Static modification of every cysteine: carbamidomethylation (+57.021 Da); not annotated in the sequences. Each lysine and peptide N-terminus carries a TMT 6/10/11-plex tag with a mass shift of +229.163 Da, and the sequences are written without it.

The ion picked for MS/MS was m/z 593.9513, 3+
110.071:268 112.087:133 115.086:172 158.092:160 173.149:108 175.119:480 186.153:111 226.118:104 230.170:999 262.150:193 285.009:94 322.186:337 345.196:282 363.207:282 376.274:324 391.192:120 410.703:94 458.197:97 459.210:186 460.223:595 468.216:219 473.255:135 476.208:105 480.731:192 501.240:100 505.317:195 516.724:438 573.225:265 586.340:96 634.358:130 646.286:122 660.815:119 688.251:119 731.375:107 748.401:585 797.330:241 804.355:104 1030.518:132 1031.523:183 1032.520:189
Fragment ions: 376.274 (y(1) +K), 505.317 (y(2) +E), 634.358 (y(3) +E), 748.401 (y(4) +N), 660.815 (y(9)^2), 345.196 (b(1) +D), 460.223 (b(2) +N[Deamidated]), 646.286 (b(4) +GE), 459.210 (b(6)^2 +RD), 516.724 (b(7)^2 +N[Deamidated]), 731.375 (y(4)-NH3), 480.731 (y(6)-H2O^2), 458.197 (N[Deamidated]GER internal), 112.087 (Imm-R-NH3), 230.170 (intact tag)
Top hit: DN[Deamidated]GERDN[Deamidated]NEEK
Est. probability: 99%
Modifications: deamidation on N2 and deamidation on N7
Chemical formula: C65[13C]8H116N18[15N]2O31
Calculated monoisotopic mass: 1778.8324 Da
Cleavages seen: 8 of 10
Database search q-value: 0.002
Protein's organism: Homo sapiens

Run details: Biological source: Homo sapiens. Sample details: strain: KKU-055; material: biliary tract cancer cells; extract: whole proteome. Enzymatic digestion was performed using trypsin. Instrument for these spectra: Q Exactive.